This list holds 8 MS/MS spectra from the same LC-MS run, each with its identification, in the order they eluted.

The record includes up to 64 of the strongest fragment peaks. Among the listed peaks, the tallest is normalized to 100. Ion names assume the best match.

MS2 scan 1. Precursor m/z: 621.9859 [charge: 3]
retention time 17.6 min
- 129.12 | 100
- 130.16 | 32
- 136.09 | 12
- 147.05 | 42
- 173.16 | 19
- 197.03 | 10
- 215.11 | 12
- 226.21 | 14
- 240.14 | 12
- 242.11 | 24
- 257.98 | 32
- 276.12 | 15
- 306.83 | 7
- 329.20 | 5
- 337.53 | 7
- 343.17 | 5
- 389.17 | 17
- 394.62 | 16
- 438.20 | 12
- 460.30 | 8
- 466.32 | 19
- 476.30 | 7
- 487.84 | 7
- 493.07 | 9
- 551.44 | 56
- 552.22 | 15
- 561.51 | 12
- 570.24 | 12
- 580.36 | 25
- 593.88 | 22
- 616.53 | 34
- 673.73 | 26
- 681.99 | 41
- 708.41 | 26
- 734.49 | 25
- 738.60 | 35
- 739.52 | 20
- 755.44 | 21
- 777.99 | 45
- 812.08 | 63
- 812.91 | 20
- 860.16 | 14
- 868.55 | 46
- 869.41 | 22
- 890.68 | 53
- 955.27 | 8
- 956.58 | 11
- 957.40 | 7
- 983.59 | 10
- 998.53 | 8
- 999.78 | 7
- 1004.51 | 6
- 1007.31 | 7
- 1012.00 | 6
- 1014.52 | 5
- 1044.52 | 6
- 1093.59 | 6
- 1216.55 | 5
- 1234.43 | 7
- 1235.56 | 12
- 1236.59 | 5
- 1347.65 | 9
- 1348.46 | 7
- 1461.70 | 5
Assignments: y1-H2O at 129.12, Y immonium at 136.09, y1 at 147.05, b2 at 242.11, y2 at 276.12, y3 at 389.17, y9++ at 551.44, b11++ at 681.99, b12++ at 738.60, y13++ at 812.08, y14++ at 868.55, y8 at 1044.52, b10 at 1234.43
Match: KLNYEDGREEQLLEK - very strong
PTMs: none; Error: -0.8 ppm; Backbone bonds with an ion: 9 of 14

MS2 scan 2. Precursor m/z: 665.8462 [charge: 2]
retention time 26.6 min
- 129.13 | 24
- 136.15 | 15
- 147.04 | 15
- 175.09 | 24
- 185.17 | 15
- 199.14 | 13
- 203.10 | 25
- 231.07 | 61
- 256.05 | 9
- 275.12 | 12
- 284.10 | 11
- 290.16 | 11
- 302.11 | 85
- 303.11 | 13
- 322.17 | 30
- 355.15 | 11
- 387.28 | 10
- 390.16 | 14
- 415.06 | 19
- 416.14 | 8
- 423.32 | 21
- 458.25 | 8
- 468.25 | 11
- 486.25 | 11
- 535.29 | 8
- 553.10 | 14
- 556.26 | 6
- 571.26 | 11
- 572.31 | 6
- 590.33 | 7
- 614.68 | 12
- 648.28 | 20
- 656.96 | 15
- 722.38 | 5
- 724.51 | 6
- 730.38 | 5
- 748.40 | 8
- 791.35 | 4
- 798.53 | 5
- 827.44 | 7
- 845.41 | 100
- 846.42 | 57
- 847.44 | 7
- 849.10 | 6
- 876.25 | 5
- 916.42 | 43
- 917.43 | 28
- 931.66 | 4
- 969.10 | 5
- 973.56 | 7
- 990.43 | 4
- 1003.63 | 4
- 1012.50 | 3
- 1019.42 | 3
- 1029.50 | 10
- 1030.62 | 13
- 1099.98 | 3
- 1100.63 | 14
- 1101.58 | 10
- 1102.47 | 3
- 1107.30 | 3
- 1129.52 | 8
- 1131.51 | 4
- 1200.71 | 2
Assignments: y1-H2O at 129.13, y1 at 147.04, a2 at 203.10, b2 at 231.07, y3 at 275.12, b3-H2O at 284.10, b3 at 302.11, y7-H2O++ at 322.17, a4 at 387.28, y4 at 390.16, b4 at 415.06, y9++ at 423.32, a5 at 458.25, b5-H2O at 468.25, b5 at 486.25, y6 at 590.33, parent-H2O++ at 656.96, y8-H2O at 730.38, y8 at 748.40, y9-H2O at 827.44, y9 at 845.41, y9 M+1 at 846.42, y10 at 916.42, y10 M+1 at 917.43, y11-NH3 at 1012.50, y11 at 1029.50, y12 at 1100.63, y12 M+1 at 1101.58
Match: TEALAPSATVDAGK - very strong
PTMs: none; Error: +0.2 ppm; Backbone bonds with an ion: 9 of 13

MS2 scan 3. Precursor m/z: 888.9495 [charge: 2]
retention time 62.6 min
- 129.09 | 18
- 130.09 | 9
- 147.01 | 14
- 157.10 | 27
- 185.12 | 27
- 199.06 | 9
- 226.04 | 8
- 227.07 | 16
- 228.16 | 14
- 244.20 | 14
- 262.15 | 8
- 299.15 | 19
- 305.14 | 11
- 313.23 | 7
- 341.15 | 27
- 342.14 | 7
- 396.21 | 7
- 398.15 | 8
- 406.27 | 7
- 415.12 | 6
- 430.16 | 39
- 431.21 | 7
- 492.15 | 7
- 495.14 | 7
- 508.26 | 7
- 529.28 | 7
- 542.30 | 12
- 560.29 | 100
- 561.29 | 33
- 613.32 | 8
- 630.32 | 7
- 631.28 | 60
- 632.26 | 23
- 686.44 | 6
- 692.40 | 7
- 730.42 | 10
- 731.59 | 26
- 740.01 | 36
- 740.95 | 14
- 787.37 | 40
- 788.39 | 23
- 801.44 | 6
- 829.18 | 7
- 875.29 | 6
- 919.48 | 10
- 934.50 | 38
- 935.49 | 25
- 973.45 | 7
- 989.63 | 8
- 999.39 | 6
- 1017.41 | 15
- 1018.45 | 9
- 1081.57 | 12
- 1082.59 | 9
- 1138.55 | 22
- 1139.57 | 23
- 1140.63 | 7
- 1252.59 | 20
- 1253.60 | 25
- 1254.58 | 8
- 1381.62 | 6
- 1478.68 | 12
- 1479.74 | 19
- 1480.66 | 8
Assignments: y1-H2O at 129.09, y1 at 147.01, a2 at 157.10, b2 at 185.12, b3 at 299.15, y3 at 305.14, b4 at 396.21, y4 at 406.27, b5-NH3 at 508.26, y6-H2O at 542.30, y6 at 560.29, y6 M+1 at 561.29, y7-H2O at 613.32, y7 at 631.28, y7 M+1 at 632.26, y8 at 730.42, y15++ at 740.01, y9 at 787.37, y9 M+1 at 788.39, y10 at 934.50, y10 M+1 at 935.49, b9-NH3 at 973.45, y11 at 1081.57, y11 M+1 at 1082.59, y12 at 1138.55, y13 at 1252.59, y14 at 1381.62, y15 at 1478.68
Match: AINPENGFFGVAPGTSAK - very strong
PTMs: none; Error: +0.1 ppm; Backbone bonds with an ion: 14 of 17

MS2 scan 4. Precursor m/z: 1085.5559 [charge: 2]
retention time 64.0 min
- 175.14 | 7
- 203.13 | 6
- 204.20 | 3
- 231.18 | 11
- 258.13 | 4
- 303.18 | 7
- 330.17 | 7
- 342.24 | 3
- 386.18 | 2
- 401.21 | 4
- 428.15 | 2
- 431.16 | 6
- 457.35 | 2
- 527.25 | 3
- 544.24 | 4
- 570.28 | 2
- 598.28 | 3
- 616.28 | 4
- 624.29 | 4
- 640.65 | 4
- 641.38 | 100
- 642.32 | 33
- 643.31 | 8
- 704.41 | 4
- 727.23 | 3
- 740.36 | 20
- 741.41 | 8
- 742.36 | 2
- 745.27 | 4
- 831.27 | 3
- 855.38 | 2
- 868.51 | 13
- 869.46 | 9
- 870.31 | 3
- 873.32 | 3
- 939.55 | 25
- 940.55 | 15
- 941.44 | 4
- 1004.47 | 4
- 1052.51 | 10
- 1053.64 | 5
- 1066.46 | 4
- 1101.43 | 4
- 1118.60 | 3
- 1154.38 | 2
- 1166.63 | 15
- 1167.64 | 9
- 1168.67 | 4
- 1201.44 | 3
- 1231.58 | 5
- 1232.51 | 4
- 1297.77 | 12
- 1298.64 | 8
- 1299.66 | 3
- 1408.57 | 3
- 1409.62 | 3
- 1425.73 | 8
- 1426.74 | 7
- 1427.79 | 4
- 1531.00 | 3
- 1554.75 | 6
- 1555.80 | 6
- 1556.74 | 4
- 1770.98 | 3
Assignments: y1 at 175.14, a2 at 203.13, b2 at 231.18, y2 at 303.18, b3 at 330.17, b4 at 401.21, y3 at 431.16, y4-NH3 at 527.25, y4 at 544.24, b6-H2O at 598.28, b6 at 616.28, y5-NH3 at 624.29, y5 at 641.38, y5 M+1 at 642.32, b7-H2O at 727.23, y6 at 740.36, y6 M+1 at 741.41, b7 at 745.27, b8-H2O at 855.38, y7 at 868.51, y7 M+1 at 869.46, b8 at 873.32, y8 at 939.55, y8 M+1 at 940.55, b9 at 1004.47, y9 at 1052.51, y9 M+1 at 1053.64, b10-NH3 at 1101.43, b10 at 1118.60, y10 at 1166.63, y10 M+1 at 1167.64, b11 at 1231.58, b11 M+1 at 1232.51, y11 at 1297.77, y11 M+1 at 1298.64, y12 at 1425.73, y12 M+1 at 1426.74, y13 at 1554.75, y13 M+1 at 1555.80
Match: VMVASQEQMNLAQVPLQQR - very strong
PTMs: none; Error: -2.9 ppm; Backbone bonds with an ion: 16 of 18

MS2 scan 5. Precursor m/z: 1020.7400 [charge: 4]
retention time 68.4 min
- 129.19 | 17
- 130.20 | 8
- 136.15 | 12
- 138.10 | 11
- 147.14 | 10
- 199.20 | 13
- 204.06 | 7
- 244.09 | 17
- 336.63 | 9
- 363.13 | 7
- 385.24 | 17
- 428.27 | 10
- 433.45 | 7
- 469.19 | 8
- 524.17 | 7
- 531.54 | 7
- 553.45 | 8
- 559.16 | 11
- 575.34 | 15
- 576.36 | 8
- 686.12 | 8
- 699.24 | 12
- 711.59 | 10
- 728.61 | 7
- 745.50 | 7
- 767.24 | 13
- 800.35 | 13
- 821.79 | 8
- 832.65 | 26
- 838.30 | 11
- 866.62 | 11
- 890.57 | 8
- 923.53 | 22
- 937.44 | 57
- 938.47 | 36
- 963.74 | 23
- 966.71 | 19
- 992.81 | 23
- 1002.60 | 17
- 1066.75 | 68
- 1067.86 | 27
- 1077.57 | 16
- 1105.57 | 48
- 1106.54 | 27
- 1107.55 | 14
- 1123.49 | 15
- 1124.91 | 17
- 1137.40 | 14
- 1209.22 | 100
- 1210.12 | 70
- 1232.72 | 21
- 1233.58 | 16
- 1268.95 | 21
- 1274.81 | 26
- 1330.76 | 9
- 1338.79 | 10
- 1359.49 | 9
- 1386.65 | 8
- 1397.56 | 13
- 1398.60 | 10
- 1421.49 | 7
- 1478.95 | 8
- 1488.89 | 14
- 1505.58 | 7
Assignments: a1 at 129.19, Y immonium at 136.15, b6++ at 336.63, b7++ at 385.24, b9++ at 469.19, b11++ at 553.45, b5 at 575.34, y11++ at 699.24, y18+++ at 711.59, b15++ at 767.24, y6 at 800.35, b16++ at 832.65, b8 or y14++ at 866.62, b9 at 937.44, b9 M+1 at 938.47, y26+++ at 992.81, y18++ at 1066.75, a11 at 1077.57, b11 at 1105.57, b11 M+1 at 1106.54, y9 at 1137.40, y21++ at 1209.22, y22++ at 1274.81, y23++ at 1338.79, b14-H2O at 1386.65, y11 at 1397.56, y11 M+1 at 1398.60
Match: RPSYAPPPAPAPTTQMPSTPGFVGYNPYSHLAYNNYR - strong
PTMs: none; Error: -2.8 ppm; Backbone bonds with an ion: 12 of 36

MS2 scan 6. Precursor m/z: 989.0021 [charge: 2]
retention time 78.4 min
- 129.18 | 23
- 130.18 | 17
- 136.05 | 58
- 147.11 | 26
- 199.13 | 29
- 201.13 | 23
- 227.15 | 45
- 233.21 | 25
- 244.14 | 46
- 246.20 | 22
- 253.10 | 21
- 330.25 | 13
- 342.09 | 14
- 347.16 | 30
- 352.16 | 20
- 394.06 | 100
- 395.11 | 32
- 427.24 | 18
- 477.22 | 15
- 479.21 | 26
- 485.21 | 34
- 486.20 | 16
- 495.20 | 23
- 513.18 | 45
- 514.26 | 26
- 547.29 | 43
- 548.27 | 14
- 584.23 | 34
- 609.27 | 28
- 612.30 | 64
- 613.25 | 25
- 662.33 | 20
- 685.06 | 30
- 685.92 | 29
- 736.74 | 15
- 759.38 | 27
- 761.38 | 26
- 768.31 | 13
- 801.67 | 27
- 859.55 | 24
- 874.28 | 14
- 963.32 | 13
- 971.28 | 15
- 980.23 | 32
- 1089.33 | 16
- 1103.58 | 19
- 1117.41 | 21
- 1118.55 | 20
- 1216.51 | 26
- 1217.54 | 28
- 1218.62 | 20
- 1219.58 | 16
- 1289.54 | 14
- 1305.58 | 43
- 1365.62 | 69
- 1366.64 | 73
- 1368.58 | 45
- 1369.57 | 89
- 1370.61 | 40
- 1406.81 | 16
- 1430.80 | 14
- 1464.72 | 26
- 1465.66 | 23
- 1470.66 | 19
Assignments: y1 at 147.11, a2 at 233.21, y2 at 246.20, y3-NH3 at 330.25, y3 at 347.16, a4 at 485.21, b4-H2O at 495.20, b4 at 513.18, y5 at 547.29, y5 M+1 at 548.27, a5 at 584.23, b5 at 612.30, b5 M+1 at 613.25, y6 at 662.33, b6 at 759.38, y7 at 761.38, b7 at 874.28, b8-H2O at 971.28, parent-H2O++ at 980.23, y10 at 1103.58, b9 at 1117.41, b10 at 1216.51, y12 at 1365.62, y12 M+1 at 1366.64, y13 at 1464.72, y13 M+1 at 1465.66
Match: FIDHVFDDQVVDSLTVK - very strong
PTMs: none; Error: +0.3 ppm; Backbone bonds with an ion: 11 of 16

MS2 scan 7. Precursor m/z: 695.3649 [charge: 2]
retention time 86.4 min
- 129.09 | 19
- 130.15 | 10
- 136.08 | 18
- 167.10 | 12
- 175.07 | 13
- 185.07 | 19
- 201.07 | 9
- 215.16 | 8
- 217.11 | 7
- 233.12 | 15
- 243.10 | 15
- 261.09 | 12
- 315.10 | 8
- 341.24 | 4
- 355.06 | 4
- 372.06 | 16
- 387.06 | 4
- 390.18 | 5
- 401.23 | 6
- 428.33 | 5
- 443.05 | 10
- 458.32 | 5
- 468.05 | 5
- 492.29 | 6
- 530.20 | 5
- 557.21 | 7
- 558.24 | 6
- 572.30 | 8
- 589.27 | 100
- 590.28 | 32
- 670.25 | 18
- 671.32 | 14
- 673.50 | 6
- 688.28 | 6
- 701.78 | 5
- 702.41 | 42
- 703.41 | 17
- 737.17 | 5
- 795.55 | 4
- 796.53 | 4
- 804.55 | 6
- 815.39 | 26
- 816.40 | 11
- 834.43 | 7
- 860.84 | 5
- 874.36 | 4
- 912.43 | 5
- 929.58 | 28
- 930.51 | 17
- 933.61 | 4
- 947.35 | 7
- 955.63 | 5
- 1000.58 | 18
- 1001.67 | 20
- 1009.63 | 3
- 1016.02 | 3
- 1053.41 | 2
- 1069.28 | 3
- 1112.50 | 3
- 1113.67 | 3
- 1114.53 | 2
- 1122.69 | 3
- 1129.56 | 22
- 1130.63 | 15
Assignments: y1 at 175.07, a2 at 233.12, b2-H2O at 243.10, b2 at 261.09, b3-H2O at 372.06, b3 at 390.18, b4-H2O at 443.05, y4 at 492.29, b5-H2O at 557.21, y5-NH3 at 572.30, y5 at 589.27, y5 M+1 at 590.28, b6-H2O at 670.25, b6 at 688.28, y6 at 702.41, y6 M+1 at 703.41, y7 at 815.39, y7 M+1 at 816.40, y8-NH3 at 912.43, y8 at 929.58, y8 M+1 at 930.51, y9 at 1000.58, y10-NH3 at 1112.50, y10 at 1129.56, y10 M+1 at 1130.63
Match: EMEANLLPGFLR - very strong
PTMs: none; Error: +2.2 ppm; Backbone bonds with an ion: 8 of 11

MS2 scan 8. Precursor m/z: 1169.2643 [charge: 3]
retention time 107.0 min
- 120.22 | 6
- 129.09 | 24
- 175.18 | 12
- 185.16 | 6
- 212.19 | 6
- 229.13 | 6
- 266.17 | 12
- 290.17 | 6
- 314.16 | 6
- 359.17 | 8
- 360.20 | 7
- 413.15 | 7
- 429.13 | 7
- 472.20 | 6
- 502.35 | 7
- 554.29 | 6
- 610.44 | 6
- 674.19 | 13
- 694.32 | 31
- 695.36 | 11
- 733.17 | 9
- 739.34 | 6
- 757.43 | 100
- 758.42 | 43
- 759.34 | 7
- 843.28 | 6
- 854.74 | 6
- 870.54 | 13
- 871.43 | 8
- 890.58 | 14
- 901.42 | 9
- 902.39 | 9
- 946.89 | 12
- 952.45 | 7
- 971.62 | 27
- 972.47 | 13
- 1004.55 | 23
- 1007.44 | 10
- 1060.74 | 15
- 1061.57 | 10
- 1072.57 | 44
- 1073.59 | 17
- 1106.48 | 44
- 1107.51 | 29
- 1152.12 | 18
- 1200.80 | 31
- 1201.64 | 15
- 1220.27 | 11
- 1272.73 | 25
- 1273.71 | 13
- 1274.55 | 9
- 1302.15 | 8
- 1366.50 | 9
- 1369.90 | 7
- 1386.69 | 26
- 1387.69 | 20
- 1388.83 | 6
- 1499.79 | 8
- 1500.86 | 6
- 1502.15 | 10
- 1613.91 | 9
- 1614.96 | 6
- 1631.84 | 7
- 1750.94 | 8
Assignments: F immonium at 120.22, y1 at 175.18, b2 at 266.17, y2 at 290.17, y4 at 502.35, b6 at 694.32, b6 M+1 at 695.36, b14++ at 733.17, y7-H2O at 739.34, y7 at 757.43, y7 M+1 at 758.42, y8 at 870.54, y8 M+1 at 871.43, b17++ at 890.58, b18++ at 946.89, y9 at 971.62, y9 M+1 at 972.47, b9 at 1007.44, b20++ at 1060.74, y10 at 1072.57, y10 M+1 at 1073.59, b10 at 1106.48, b10 M+1 at 1107.51, y22++ or b22-H2O++ at 1152.12, y23++ at 1200.80, y12 at 1272.73, y12 M+1 at 1273.71, b26-H2O++ or b26-NH3++ at 1366.50, y13 at 1386.69, y13 M+1 at 1387.69, y14 at 1499.79, y14 M+1 at 1500.86, y15 at 1613.91, y15 M+1 at 1614.96
Match: HKSPEDPSEVPGGFLSDLNLNSLTTIPSALVDR - very strong
PTMs: none; Error: -0.7 ppm; Backbone bonds with an ion: 17 of 32

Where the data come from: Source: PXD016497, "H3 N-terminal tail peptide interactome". Source species: Xenopus laevis. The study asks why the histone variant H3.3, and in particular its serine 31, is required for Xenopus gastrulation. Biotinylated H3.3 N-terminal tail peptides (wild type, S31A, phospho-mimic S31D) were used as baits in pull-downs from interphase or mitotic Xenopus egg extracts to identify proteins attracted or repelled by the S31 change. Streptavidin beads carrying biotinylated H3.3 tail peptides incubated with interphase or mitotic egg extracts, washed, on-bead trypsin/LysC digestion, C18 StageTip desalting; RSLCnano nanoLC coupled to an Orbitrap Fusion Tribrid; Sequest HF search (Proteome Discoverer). Sample conditions: material: egg extract; extract: biotinylated H3.3 N-terminal tail peptide pull-down, streptavidin beads. Cleaved with trypsin. Fragmentation type: HCD. Fragment masses are of low resolution, good to about 0.5 m/z.